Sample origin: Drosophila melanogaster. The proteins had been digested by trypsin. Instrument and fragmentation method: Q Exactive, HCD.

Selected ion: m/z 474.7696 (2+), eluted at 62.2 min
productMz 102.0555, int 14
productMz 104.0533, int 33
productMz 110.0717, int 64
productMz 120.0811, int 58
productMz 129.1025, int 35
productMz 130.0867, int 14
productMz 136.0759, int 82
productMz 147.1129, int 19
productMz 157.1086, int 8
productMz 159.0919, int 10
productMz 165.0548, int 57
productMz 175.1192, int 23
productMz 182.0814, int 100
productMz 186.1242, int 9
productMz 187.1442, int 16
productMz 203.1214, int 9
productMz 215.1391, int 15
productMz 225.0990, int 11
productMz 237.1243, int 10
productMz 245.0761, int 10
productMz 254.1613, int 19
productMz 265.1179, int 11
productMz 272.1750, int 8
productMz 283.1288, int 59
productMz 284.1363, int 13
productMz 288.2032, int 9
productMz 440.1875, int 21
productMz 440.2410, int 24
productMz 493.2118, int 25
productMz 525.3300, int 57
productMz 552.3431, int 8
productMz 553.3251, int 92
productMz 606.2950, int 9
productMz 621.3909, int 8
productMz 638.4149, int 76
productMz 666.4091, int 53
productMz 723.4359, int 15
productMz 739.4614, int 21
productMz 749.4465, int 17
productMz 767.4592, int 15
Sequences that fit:
1) RPWIITY (0.99)
Mods: none; Formula: C47H69N11O10; Precursor mass error: +1.9 ppm; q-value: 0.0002; Protein: Purple acid phosphatase (Dmel\CG1637, Q9VZ57); Position in protein: 286-292; Taxon: Drosophila melanogaster; Precursor neutral mass: 947.525 Da; Peptide ends: one end was not made by the enzyme; Stretches of unproven order: R1-P2
What each peak is: {"182.0814": "y1", "283.1288": "y2", "254.1613": "b2", "440.2410": "b3", "553.3251": "b4", "666.4091": "b5", "767.4592": "b6", "265.1179": "y2-H2O", "749.4465": "b6-H2O", "525.3300": "a4", "638.4149": "a5", "739.4614": "a6", "187.1442": "internal IT-CO", "215.1391": "internal IT", "136.0759": "Y immonium", "159.0919": "W immonium"}